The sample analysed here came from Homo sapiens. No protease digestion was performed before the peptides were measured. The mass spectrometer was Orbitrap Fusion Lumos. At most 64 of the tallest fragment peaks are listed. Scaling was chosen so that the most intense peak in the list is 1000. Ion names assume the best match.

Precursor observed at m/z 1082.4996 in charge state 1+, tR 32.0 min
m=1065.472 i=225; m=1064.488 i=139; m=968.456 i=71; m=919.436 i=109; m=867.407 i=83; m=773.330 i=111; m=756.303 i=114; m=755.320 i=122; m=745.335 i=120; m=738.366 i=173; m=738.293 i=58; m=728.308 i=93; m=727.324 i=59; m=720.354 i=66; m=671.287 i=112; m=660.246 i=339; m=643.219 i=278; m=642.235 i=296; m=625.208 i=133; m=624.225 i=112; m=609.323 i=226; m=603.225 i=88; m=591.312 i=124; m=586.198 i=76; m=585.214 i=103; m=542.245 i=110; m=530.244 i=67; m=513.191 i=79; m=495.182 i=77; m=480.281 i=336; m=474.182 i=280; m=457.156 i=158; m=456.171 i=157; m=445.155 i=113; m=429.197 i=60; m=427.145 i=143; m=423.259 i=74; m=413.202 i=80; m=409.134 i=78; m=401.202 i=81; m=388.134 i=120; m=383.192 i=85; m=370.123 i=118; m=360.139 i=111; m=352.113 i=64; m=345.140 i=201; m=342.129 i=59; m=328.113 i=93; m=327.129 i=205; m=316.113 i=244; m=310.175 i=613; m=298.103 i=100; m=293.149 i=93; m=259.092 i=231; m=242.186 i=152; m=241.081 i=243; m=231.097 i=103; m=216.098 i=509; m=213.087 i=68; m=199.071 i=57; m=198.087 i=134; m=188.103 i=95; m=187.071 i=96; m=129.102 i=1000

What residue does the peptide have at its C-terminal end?
Y = tyrosine.

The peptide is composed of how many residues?
Residue count: 9.

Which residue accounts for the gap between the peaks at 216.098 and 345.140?
gap=129.042; residue=glutamate (E); residue mass=129.043

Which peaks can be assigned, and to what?
310.175 [y2], 423.259 [y3], 480.281 [y4], 609.323 [y5], 738.366 [y6], 867.407 [y7], 968.456 [y8], 216.098 [b2], 345.140 [b3], 474.182 [b4], 603.225 [b5], 660.246 [b6], 773.330 [b7], 591.312 [y5-H2O], 720.354 [y6-H2O], 456.171 [b4-H2O], 457.156 [b4-NH3], 585.214 [b5-H2O], 586.198 [b5-NH3], 642.235 [b6-H2O], 643.219 [b6-NH3], 755.320 [b7-H2O], 756.303 [b7-NH3], 188.103 [a2], 745.335 [a7], 1064.488 [precursor-H2O], 1065.472 [precursor-NH3], 187.071 [int EG], 213.087 [int TE-H2O], 231.097 [int TE], 241.081 [int EE-H2O], 242.186 [int LK], 259.092 [int EE], 298.103 [int EEG-H2O], 316.113 [int EEG], 342.129 [int TEE-H2O], 360.139 [int TEE], 370.123 [int EEE-H2O], 388.134 [int EEE], 429.197 [int EEGL], 445.155 [int EEEG]

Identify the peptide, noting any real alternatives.
NTEEEGLKY (0.99)

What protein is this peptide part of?
Bcl-2-associated transcription factor 1 (BCLAF1, Q9NYF8), residues 430 to 438.

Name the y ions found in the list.
y2, y3, y4, y5, y6, y7 and y8.

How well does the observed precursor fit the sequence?
Compared with the calculated m/z (1082.5000), the error amounts to -0.4 ppm.

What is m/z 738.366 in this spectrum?
m/z 738.366: y6, the last 6 residues (EEGLKY), charge 1+.